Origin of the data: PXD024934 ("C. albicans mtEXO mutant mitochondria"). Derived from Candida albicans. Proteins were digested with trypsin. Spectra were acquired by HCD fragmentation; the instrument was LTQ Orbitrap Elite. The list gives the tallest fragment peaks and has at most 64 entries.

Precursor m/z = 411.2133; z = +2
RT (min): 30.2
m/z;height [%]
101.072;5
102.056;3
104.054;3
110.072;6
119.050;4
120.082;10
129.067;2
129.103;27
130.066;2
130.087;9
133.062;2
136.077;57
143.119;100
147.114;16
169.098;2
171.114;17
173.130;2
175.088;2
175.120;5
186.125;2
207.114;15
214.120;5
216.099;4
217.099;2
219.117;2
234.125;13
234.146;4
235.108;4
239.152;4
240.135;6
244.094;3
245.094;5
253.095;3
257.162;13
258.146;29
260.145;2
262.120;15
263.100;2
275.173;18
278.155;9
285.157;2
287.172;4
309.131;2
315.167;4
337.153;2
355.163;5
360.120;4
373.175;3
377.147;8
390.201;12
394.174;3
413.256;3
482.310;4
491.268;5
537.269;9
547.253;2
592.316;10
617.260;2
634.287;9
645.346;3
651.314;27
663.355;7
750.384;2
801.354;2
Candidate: AVNFDQK
How sure: firm
Molecular formula: C36H56N10O12
Monoisotopic mass: 820.4079 Da
Bond coverage: 6 of 6
Protein: Heat shock protein 60, mitochondrial (HSP60, O74261)
Protein's organism: Candida albicans
Measured neutral mass: 820.412 Da
Identified fragments:
101.07 Imm-Q
120.08 Imm-F
129.10 y1-H2O
130.09 y1-NH3
143.12 a2
147.11 y1
171.11 b2
186.13 internal VN-CO
214.12 internal VN
216.10 internal DQ-CO
234.13 internal NF-CO
244.09 internal DQ
257.16 a3
258.15 y2-NH3
262.12 internal NF
275.17 y2
285.16 b3
373.18 y3-NH3
377.15 internal NFD
390.20 y3
537.27 y4
547.25 b5
634.29 y5-NH3
651.31 y5
750.38 y6